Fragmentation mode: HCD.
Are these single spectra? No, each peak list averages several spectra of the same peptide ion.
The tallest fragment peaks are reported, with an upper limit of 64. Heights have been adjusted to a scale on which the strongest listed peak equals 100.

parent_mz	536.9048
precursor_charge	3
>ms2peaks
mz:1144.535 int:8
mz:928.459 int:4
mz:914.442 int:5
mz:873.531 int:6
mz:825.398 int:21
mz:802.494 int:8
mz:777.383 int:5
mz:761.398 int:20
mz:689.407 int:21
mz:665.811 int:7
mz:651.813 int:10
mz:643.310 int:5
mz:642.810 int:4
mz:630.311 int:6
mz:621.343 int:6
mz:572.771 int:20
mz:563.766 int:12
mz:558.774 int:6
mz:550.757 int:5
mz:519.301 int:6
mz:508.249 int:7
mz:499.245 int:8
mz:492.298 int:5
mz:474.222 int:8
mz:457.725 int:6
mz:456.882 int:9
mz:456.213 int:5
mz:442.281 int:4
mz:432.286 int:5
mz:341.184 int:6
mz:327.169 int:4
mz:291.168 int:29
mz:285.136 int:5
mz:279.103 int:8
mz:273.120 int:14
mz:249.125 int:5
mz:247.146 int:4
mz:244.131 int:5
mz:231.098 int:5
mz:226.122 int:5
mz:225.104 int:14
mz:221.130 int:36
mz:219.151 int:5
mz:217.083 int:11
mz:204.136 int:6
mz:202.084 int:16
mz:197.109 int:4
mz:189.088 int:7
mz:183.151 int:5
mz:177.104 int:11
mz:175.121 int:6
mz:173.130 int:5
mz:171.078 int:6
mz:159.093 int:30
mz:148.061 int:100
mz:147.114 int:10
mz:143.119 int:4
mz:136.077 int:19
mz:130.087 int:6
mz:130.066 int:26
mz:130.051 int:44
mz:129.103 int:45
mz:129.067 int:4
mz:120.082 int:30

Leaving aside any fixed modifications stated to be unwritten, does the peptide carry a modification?
No reportable modification.

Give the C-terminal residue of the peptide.
The residue is glutamate (E).

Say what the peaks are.
120.08 is immonium F, 130.05 is y1-H2O, 148.06 is y1, 159.09 is immonium W, 189.09 is a2, 217.08 is b2, 219.15 is int VF-CO, 231.10 is int TE, 244.13 is int DK, 247.15 is int VF, 279.10 is y2, 285.14 is int FH, 327.17 is b3-H2O, 456.21 is b4-H2O, 457.73 is b8 2+, 474.22 is b4, 499.25 is b9-H2O 2+, 508.25 is b9 2+, 563.77 is b10-H2O 2+, 572.77 is b10 2+, 630.31 is b6, 665.81 is b11 2+, 777.38 is b7, 914.44 is b8, 1144.54 is b10

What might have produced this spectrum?
TDKEGVFHTEWME (0.99)